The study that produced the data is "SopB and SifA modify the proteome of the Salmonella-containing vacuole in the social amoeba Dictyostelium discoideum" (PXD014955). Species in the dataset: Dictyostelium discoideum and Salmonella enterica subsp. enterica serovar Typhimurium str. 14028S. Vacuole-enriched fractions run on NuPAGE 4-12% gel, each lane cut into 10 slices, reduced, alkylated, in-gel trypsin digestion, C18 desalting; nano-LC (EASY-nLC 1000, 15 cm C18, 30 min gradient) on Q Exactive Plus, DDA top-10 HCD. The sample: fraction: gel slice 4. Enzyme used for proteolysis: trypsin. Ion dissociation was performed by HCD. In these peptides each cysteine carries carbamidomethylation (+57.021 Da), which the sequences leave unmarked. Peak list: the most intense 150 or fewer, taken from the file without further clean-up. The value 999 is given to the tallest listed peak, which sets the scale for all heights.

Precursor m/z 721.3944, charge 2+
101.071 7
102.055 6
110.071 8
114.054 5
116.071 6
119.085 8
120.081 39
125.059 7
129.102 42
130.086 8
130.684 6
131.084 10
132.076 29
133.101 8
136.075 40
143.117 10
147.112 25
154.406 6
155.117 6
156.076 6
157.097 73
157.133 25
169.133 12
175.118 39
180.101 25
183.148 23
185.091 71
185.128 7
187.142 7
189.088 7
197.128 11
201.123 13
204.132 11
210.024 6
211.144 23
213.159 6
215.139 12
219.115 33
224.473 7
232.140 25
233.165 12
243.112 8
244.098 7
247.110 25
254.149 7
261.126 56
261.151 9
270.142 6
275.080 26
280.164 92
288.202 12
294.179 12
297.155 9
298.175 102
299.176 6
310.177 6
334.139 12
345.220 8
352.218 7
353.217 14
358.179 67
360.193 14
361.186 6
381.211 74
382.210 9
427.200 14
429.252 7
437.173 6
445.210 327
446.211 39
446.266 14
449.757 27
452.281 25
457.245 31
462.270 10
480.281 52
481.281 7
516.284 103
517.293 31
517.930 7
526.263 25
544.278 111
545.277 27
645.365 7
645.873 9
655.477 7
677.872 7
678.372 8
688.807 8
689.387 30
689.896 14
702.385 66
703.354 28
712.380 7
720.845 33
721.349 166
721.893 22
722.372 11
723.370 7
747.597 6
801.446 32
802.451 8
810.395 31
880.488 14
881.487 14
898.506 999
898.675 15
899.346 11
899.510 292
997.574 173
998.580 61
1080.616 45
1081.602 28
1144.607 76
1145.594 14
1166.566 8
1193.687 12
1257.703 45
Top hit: SPLM[+15.9949]VPVGQATLGR - 99%
Mods: oxidation on M4
Precursor error: -1.1 ppm
Bond coverage: 11 of 13
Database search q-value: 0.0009
Taxon: Dictyostelium discoideum
Identified fragments: Imm-Q at 101.071 | a2 at 157.097 | internal VP-28 at 169.133 | y1 at 175.118 | internal PL-28 at 183.148 | b2 at 185.091 | internal TL-28 at 187.142 | internal VP at 197.128 | internal PL at 211.144 | internal TL at 215.139 | internal M[+15.9949]V-28 at 219.115 | y2 at 232.140 | internal M[+15.9949]V at 247.110 | internal PVG at 254.149 | internal LM[+15.9949] at 261.126 | b3-18 at 280.164 | b3 at 298.175 | b3 13C at 299.176 | y3 at 345.220 | internal VPVG at 353.217 | internal PLM[+15.9949] at 358.179 | internal LM[+15.9949]V at 360.193 | b4-64 at 381.211 | internal PVGQ at 382.210 | b4-18 at 427.200 | b4 at 445.210 | b4 13C at 446.211 | y4 at 446.266 | y9^2+ at 449.757 | internal PLM[+15.9949]V at 457.245 | b5-64 at 480.281 | b5-64 13C at 481.281 | a5 at 516.284 | b5-18 at 526.263 | b5 at 544.278 | b5 13C at 545.277 | y6 at 645.365 | y13-64^2+ at 645.873 | y13^2+ at 677.872 | y13^2+ 13C at 678.372 | y7 at 702.385 | precursor-18^2+ at 712.380 | y9-18 at 880.488 | y9-17 at 881.487 | y9 at 898.506 | y9 13C at 899.510 | y10 at 997.574 | y10 13C at 998.580 | y11-64 at 1080.616 | y11 at 1144.607 | y12-64 at 1193.687 | y12 at 1257.703